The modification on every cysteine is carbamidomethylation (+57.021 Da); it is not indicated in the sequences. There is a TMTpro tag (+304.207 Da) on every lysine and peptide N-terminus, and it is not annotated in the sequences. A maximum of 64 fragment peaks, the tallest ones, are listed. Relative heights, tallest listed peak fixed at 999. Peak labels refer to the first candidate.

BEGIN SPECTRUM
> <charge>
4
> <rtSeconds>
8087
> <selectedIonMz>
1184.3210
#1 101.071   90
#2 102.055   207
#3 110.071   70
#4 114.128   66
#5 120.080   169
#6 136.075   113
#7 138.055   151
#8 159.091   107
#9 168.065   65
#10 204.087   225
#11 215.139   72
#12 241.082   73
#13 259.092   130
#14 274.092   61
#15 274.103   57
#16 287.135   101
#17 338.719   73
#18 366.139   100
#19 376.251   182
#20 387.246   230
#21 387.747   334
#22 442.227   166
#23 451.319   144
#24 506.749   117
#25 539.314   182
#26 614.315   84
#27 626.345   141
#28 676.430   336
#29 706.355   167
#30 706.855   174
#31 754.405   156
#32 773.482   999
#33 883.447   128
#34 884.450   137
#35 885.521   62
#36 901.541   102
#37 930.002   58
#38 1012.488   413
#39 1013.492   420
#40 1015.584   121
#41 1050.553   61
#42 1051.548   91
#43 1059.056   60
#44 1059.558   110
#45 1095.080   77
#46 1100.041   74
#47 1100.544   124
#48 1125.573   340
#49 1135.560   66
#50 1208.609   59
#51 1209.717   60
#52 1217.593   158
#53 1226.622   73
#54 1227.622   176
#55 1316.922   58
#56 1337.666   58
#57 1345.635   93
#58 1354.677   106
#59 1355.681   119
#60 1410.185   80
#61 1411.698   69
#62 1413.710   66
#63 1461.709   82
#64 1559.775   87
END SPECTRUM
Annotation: 101.071 (imm Q), 102.055 (imm E), 110.071 (imm H), 120.080 (imm F), 136.075 (imm Y), 215.139 (IT internal), 241.082 (EE-18 internal), 259.092 (EE internal), 274.103 (TGD internal), 287.135 (TQG internal), 338.719 (y3^2), 376.251 (b1), 387.246 (y4^2), 451.319 (y1), 539.314 (b2), 626.345 (b3), 676.430 (y3), 754.405 (b4), 773.482 (y4), 883.447 (b5), 884.450 (b5 iso1), 901.541 (y5), 1012.488 (b6), 1013.492 (b6 iso1), 1015.584 (y6), 1050.553 (y15-17^2), 1059.056 (y15^2), 1059.558 (y15^2 iso1), 1125.573 (b7), 1208.609 (b8-18), 1226.622 (b8), 1354.677 (b9), 1355.681 (b9 iso1), 1411.698 (b10)
Proposed peptides:
1. AYSQEEITQGFEETGDTLY[Phospho]APYSTHFQLQNQPPQK (65%)
2. AYSQEEITQGFEETGDTLYAPY[Phospho]STHFQLQNQPPQK (10%)
3. AYSQEEITQGFEET[Phospho]GDTLYAPYSTHFQLQNQPPQK (5%)
4. AYSQEEITQGFEETGDT[Phospho]LYAPYSTHFQLQNQPPQK (5%)
Precursor neutral mass: 4733.255 Da

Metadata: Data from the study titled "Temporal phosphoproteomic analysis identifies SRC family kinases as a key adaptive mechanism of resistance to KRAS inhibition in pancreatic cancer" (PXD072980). Origin (species): Homo sapiens. Experimental condition: strain: Panc 04.03; material: pancreatic cancer cells. Enzymatic digestion was performed using trypsin. The measurements used Orbitrap Exploris 480 as the mass spectrometer and HCD for fragmentation.